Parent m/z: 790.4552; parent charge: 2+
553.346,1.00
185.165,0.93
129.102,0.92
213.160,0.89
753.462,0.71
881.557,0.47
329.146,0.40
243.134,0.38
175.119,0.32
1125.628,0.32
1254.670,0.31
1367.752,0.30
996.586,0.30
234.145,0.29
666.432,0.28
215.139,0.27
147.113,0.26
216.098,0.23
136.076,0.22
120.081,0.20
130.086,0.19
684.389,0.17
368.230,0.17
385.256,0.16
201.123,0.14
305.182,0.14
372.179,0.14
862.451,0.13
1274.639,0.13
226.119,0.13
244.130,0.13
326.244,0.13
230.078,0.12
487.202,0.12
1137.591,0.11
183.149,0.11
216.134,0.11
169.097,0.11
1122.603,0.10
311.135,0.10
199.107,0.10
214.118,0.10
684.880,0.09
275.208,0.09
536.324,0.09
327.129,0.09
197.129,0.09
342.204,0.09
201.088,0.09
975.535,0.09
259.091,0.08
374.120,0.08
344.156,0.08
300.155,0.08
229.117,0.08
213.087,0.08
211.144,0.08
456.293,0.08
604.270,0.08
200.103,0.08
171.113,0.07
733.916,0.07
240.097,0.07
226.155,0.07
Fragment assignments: [(175.119, "y1"), (385.256, "y3"), (456.293, "y4"), (553.346, "y5"), (666.432, "y6"), (753.462, "y7"), (881.557, "y8"), (996.586, "y9"), (1125.628, "y10"), (1254.670, "y11"), (1367.752, "y12"), (733.916, "y13(2+)"), (213.160, "b2"), (326.244, "b3"), (368.230, "y3-17"), (536.324, "y5-17"), (185.165, "a2"), (169.097, "int. PA"), (183.149, "int. LP-28"), (201.123, "int. SL"), (211.144, "int. LP"), (215.139, "int. LE-28"), (216.134, "int. KS"), (243.134, "int. LE"), (244.130, "int. DK"), (259.091, "int. EE"), (342.204, "int. VLE"), (372.179, "int. LEE"), (374.120, "int. EED"), (487.202, "int. LEED")]
Best match: IVLEEDKSLPAPIR
Estimated confidence: secure
Runners-up: n/a
Elemental formula: C71H122N18O22
Monoisotopic mass: 1578.8981 Da
Explained intensity: 61%
Bonds covered: 12 of 13
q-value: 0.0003
Order not fixed by the main ion series: P12-I13

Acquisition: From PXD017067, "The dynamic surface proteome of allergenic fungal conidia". Sample conditions: organism: Alternaria alternata; material: resting conidia. Proteolytic enzyme: trypsin. The data come from Q Exactive.